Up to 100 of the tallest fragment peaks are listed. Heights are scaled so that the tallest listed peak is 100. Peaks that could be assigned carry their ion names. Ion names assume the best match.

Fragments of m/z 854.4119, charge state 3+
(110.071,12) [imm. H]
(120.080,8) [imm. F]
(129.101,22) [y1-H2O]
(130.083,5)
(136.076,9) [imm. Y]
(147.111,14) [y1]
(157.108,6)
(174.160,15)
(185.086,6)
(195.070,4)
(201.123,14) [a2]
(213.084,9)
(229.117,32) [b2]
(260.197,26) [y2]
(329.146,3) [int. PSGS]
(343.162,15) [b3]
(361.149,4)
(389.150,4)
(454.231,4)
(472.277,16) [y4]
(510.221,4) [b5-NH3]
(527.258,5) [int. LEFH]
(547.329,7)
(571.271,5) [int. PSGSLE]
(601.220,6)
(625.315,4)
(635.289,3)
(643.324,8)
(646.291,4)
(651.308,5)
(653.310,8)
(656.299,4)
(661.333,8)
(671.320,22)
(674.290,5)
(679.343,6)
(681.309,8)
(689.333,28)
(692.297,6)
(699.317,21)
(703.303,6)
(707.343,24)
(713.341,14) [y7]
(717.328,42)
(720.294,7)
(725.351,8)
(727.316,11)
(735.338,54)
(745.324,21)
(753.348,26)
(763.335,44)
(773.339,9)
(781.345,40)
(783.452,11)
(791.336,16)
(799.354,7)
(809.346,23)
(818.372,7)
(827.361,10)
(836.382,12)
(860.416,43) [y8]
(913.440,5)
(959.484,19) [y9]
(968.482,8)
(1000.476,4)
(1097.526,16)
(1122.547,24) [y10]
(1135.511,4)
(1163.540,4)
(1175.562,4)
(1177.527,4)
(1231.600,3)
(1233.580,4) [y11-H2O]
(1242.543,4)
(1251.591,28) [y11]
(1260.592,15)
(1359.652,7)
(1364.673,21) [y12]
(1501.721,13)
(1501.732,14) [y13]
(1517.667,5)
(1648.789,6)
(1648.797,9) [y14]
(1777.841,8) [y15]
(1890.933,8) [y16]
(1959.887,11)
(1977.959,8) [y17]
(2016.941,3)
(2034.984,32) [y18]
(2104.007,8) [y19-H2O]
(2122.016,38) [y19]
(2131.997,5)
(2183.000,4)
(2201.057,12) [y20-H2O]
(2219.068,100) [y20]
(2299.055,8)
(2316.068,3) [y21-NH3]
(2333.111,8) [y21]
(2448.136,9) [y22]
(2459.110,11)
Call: LDNPSGSLEFHLEYVFN[-17.0265]GSPDIK (70%) / something else (30%)
Observed mass: 2560.214 Da

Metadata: Digestion was done with trypsin.